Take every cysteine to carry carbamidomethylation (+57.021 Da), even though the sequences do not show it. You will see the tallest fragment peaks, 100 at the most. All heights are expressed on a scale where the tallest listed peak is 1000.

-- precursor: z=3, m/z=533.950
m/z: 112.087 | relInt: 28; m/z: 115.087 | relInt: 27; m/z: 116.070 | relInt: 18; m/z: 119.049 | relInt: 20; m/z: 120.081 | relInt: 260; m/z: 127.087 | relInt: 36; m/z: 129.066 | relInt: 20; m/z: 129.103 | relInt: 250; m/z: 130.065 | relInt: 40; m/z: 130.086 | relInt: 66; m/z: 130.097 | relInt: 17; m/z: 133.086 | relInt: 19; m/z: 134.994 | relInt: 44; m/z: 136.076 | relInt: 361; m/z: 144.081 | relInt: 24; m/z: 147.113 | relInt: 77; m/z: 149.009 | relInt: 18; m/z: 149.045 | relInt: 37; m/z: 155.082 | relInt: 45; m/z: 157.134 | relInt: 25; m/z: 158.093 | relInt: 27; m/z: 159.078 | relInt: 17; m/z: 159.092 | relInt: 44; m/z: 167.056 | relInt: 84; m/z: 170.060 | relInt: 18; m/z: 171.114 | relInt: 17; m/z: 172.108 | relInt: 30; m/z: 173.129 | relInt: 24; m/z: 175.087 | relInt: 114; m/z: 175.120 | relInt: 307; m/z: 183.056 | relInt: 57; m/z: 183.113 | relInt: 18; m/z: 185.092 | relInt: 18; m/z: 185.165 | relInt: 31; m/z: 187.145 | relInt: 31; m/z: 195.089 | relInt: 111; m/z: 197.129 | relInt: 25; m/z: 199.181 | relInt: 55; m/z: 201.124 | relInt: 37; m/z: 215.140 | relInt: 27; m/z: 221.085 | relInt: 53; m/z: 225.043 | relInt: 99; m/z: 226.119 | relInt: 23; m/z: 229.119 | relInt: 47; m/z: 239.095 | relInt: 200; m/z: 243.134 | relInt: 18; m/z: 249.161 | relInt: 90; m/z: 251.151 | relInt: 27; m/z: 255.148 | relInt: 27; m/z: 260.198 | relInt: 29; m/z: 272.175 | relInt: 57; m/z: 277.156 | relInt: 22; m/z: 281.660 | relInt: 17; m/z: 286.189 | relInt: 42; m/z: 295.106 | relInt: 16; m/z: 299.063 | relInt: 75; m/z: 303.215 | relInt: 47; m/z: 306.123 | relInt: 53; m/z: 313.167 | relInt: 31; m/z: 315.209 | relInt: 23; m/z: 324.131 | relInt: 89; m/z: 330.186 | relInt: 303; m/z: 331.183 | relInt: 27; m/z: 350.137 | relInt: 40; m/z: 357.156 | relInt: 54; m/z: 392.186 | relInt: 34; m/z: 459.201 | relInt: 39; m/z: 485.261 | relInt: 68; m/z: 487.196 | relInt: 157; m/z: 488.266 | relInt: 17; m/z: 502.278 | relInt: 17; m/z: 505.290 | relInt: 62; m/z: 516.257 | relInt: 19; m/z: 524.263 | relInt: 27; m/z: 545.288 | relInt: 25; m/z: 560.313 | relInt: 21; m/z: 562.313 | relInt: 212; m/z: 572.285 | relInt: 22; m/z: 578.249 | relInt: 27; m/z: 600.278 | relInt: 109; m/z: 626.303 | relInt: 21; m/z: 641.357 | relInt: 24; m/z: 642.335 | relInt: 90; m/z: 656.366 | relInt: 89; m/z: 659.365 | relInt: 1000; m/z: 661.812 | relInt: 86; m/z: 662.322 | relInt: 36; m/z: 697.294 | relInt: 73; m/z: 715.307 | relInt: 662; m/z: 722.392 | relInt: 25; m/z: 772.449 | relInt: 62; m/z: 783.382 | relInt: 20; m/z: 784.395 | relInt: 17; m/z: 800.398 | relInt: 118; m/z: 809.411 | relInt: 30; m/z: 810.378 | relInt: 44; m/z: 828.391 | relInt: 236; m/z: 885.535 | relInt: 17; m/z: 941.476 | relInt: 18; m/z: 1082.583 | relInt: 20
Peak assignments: 175.120 -> y1 +R | 303.215 -> y2 +K | 505.290 -> y3 +W[Oxidation] | 562.313 -> y4 +G | 281.660 -> y4++ | 659.365 -> y5 +P | 330.186 -> y5++ | 772.449 -> y6 +L | 885.535 -> y7 +L | 195.089 -> b2 +HG | 324.131 -> b3 +E | 487.196 -> b4 +Y | 600.278 -> b5 +L | 715.307 -> b6 +D | 828.391 -> b7 +L | 941.476 -> b8 +L | 158.093 -> y1-NH3 | 286.189 -> y2-NH3 | 488.266 -> y3-NH3 | 545.288 -> y4-NH3 | 642.335 -> y5-NH3 | 306.123 -> b3-H2O | 697.294 -> b6-H2O | 810.378 -> b7-H2O | 459.201 -> a4 | 572.285 -> a5 | 800.398 -> a7 | 127.087 -> int(PG-CO) | 155.082 -> int(PG) | 201.124 -> int(LD-CO) | 229.119 -> int(LD) | 249.161 -> int(YL-CO) | 277.156 -> int(YL) | 350.137 -> int(GEY) | 357.156 -> int(PGW[Oxidation]) | 392.186 -> int(YLD) | 112.087 -> imm. R-NH3 | 136.076 -> imm. Y | 159.092 -> imm. W
Putative peptide: HGEYLDLLPGW[Oxidation]KR
Confidence: 90%
PTMs: oxidation on W11 | Theoretical neutral mass: 1598.8205 Da | Intensity explained: 63% | Bond coverage: 11 of 12 | From protein: Hydroxylamine oxidoreductase (hao, Q1PX48) | Location: 495-507 | Taxon: Kuenenia stuttgartiensis | Observed mass: 1598.828 Da | Stretches of unproven order: H1-G2

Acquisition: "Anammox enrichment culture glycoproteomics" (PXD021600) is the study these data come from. Species listed for the study: Candidatus Kuenenia stuttgartensis and Candidatus Brocadia sapporoensis. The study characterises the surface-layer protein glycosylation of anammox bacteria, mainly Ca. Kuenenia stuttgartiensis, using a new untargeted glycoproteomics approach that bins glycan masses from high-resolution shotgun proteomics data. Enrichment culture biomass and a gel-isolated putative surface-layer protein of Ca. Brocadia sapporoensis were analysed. Recorded for this sample: material: enrichment culture biomass. The proteins had been digested by trypsin. MS2 spectra: HCD, acquired on Q Exactive.